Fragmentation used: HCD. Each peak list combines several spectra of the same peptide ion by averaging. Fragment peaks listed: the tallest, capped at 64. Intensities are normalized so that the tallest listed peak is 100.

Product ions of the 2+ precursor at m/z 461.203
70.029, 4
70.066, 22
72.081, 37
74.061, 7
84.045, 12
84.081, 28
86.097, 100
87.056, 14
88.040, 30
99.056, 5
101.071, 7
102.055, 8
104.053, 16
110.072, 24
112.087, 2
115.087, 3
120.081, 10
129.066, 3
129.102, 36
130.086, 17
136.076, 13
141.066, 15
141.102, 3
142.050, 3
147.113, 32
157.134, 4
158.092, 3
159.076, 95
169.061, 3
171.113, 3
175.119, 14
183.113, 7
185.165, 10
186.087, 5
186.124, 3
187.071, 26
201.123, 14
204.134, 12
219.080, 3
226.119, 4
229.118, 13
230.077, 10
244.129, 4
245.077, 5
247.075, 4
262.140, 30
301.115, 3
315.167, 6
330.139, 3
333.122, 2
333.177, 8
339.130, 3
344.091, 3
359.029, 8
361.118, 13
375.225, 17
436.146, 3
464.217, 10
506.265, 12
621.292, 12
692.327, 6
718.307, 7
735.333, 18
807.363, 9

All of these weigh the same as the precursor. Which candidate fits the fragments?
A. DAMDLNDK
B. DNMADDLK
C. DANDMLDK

DANDMLDK, choice C.

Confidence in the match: 99%
Matched peaks:
mz,ion
84.081,Imm-K-NH3
86.097,Imm-L/I
87.056,Imm-N
88.040,a1
104.053,Imm-M
129.102,y1-H2O
130.086,y1-NH3
147.113,y1
158.092,int. AN-CO
159.076,a2
169.061,b2-H2O
186.087,int. AN
187.071,b2
201.123,int. LD-CO
219.080,int. DM-CO
229.118,int. LD
230.077,int. ND
244.129,y2-H2O
247.075,int. DM
262.140,y2
301.115,b3
361.118,int. NDM
375.225,y3
506.265,y4
621.292,y5
718.307,y6-NH3
735.333,y6